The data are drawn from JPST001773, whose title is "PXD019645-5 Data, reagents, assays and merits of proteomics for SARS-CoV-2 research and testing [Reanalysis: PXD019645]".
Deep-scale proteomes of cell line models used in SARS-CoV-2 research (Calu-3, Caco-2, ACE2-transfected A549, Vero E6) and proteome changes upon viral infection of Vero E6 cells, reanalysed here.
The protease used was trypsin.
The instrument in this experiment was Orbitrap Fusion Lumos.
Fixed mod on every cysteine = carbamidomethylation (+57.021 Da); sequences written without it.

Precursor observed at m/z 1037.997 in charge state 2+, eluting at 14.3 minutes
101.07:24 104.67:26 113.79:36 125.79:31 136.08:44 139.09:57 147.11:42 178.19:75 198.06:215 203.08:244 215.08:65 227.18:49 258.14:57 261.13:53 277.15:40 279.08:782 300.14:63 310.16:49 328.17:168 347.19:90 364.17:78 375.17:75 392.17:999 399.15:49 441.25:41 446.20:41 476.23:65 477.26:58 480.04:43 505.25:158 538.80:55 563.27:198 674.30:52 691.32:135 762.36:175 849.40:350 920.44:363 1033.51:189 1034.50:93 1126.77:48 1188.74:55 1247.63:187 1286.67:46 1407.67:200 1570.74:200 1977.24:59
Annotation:
ion	m/z
y1 +K	147.11
y3 +AE	347.19
y4 +E	476.23
y5 +S	563.27
y6 +Q	691.32
y7 +A	762.36
y8 +S	849.40
y9 +A	920.44
y10 +L	1033.51
y12 +TL	1247.63
y13 +C	1407.67
y14 +Y	1570.74
b2 +M(ox)M	279.08
b3 +I	392.17
b4 +L	505.25
y2-H2O	258.14
y6-NH3	674.30
b2-CH4SO	215.08
b3-CH4SO	328.17
b4-CH4SO	441.25
a3	364.17
a4	477.26
IL internal	227.18
LY internal	277.15
imm(Q)	101.07
imm(Y)	136.08
Possible peptides:
#1 M(ox)MILYCTLLASAQSEAEK | 50%
#2 MM(ox)ILYCTLLASAQSEAEK | 50%
Localization is not certain.
Observed mass: 2073.979 Da